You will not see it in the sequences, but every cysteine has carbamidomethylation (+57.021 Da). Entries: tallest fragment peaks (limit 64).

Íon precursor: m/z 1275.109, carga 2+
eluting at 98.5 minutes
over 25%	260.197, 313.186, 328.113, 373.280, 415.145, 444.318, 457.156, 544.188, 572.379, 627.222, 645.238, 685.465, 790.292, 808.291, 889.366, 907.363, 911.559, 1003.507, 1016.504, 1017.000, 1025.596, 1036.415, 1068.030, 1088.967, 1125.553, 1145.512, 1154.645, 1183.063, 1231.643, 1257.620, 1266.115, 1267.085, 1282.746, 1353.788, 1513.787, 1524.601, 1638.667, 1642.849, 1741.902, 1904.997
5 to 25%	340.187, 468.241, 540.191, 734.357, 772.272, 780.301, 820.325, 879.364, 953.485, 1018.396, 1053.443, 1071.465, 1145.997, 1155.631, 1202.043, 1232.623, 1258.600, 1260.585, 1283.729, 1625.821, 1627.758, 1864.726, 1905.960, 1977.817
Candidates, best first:
- SPDDETYVECAKENPEIQALIK: confident, 99%
Mods: only the fixed ones | Elemental formula: C109H173N27O41S | Intensity explained: 78% | Backbone bonds with an ion: 19 of 21 | From protein: Myotrophin (NEMVEDRAFT_v1g236771, A7RZ60) | Taxon: Nematostella vectensis
Fragment assignments: 260.197 [y2 +IK] | 373.280 [y3 +L] | 444.318 [y4 +A] | 572.379 [y5 +Q] | 685.465 [y6 +I] | 911.559 [y8 +PE] | 1025.596 [y9 +N] | 1154.645 [y10 +E] | 1282.746 [y11 +K] | 1353.788 [y12 +A] | 1513.787 [y13 +C] | 1642.849 [y14 +E] | 1741.902 [y15 +V] | 1904.997 [y16 +Y] | 1003.507 [y17^2 +T] | 1068.030 [y18^2 +E] | 1125.553 [y19^2 +D] | 1183.063 [y20^2 +D] | 415.145 [b4] | 544.188 [b5 +E] | 645.238 [b6 +T] | 808.291 [b7 +Y] | 907.363 [b8 +V] | 1036.415 [b9 +E] | 1524.601 [b13] | 1638.667 [b14 +N] | 1864.726 [b16 +PE] | 1977.817 [b17 +I] | 1053.443 [b18^2 +Q] | 1088.967 [b19^2 +A] | 1145.512 [b20^2 +L] | 1202.043 [b21^2 +I] | 1625.821 [y14-NH3] | 627.222 [b6-H2O] | 790.292 [b7-H2O] | 889.366 [b8-H2O] | 1018.396 [b9-H2O] | 780.301 [a7] | 1266.115 [p-H2O^2] | 313.186 [internal IQA] | 328.113 [internal PDD] | 340.187 [internal PEI] | 457.156 [internal PDDE] | 468.241 [internal PEIQ]

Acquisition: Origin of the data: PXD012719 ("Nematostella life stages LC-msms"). The biological material was derived from Nematostella vectensis. Cleaved with trypsin. These are HCD spectra acquired on Q Exactive.